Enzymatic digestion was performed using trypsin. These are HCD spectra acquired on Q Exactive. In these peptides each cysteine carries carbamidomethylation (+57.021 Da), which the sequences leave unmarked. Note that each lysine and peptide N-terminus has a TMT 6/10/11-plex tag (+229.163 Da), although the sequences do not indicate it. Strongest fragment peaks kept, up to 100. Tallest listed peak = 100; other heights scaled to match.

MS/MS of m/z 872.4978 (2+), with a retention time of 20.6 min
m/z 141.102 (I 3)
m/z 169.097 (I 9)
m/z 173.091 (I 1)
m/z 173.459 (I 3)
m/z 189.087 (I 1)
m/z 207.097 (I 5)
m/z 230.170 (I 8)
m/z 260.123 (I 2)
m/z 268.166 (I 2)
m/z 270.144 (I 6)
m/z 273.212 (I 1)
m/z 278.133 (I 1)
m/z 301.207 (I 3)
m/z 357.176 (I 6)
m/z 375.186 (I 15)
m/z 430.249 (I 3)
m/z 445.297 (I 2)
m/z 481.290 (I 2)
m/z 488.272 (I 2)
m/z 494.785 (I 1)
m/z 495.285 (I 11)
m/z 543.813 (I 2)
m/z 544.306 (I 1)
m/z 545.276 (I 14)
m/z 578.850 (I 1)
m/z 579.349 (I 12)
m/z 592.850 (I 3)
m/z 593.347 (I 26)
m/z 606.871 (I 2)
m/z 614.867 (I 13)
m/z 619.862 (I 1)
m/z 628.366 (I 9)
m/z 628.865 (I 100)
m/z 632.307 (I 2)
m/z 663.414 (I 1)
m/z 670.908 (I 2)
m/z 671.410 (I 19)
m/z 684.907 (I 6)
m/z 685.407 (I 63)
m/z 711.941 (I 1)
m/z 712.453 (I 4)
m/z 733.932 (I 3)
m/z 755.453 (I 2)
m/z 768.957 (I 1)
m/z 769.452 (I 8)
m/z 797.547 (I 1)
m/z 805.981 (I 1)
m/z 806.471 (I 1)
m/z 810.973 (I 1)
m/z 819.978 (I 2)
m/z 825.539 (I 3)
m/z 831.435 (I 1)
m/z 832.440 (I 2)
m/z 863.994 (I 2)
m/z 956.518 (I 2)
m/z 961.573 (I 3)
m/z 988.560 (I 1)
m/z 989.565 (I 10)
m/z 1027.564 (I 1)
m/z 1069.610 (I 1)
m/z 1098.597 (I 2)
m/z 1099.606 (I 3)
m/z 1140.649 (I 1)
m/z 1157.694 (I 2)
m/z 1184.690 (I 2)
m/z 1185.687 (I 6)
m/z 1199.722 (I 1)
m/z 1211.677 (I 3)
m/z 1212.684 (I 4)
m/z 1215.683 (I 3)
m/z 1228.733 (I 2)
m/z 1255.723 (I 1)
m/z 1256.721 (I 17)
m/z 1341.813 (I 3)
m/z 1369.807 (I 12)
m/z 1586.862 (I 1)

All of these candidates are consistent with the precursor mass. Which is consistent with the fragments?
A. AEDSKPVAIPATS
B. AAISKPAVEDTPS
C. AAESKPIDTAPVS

Candidate A. Tally of matched b and y ions: 20 for A, 3 for B and 3 for C.

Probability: 0.99
Ions assigned: 141.102 internal-PA-CO | 169.097 internal-PA | 173.091 internal-AT | 189.087 y2-H2O | 207.097 y2 | 230.170 intact tag | 260.123 y3-H2O | 268.166 internal-PVA | 270.144 internal-PAT | 273.212 a1 | 278.133 y3 | 301.207 b1 | 357.176 y4-H2O | 375.186 y4 | 430.249 b2 | 445.297 internal-SK | 488.272 y5 | 543.813 b6++ | 545.276 b3 | 593.347 b7++ | 619.862 b8-H2O++ | 628.865 b8++ | 632.307 b4 | 685.407 b9++ | 733.932 b10++ | 769.452 b11++ | 810.973 b12-H2O++ | 819.978 b12++ | 961.573 a5 | 989.565 b5 | 1157.694 a7 | 1185.687 b7 | 1199.722 y10 | 1228.733 a8 | 1256.721 b8 | 1341.813 a9 | 1369.807 b9